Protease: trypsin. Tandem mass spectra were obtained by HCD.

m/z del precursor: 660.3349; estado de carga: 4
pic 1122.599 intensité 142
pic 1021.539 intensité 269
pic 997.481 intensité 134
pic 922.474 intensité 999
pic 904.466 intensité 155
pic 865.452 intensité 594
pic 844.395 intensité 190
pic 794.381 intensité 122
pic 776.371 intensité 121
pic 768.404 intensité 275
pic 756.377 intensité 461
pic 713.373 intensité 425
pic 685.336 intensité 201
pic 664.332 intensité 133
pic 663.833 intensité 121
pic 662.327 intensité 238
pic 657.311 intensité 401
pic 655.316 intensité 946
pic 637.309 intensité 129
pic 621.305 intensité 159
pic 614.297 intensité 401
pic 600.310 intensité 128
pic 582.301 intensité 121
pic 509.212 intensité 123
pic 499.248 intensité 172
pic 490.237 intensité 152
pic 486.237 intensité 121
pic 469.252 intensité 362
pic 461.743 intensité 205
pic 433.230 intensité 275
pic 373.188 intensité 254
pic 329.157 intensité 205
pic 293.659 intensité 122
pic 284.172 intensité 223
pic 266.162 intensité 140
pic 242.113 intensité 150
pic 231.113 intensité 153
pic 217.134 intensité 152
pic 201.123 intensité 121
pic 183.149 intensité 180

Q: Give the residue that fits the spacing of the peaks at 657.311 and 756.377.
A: Peak-to-peak difference 99.066; matches valine (V), residue mass 99.068.

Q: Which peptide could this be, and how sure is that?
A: [+43.0058]-YKGQHVPGSPFQFTVGPLGEGGAHK, high

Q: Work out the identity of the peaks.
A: 201.123 [internal TV]; 242.113 [internal PGS]; 266.162 [y2-H2O]; 284.172 [y2]; 329.157 [b5(2+)]; 373.188 [internal PFQ]; 433.230 [y9(2+)]; 461.743 [y10(2+)]; 469.252 [y5]; 486.237 [internal PGSPF]; 490.237 [b9-H2O(2+)]; 499.248 [b9(2+)]; 614.297 [internal PGSPFQ]; 621.305 [b11(2+)]; 637.309 [y7-H2O]; 655.316 [y7]; 657.311 [b5]; 685.336 [b12(2+)]; 756.377 [b6]; 768.404 [y8]; 865.452 [y9]; 904.466 [y10-H2O]; 922.474 [y10]; 997.481 [b9]; 1021.539 [y11]; 1122.599 [y12]

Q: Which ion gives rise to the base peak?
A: The signal at m/z 922.474 is annotated y10: the last 10 residues (GPLGEGGAHK), charge 1+.

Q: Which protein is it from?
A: Filamin-A (FLNA, P21333), residues 2216 to 2240.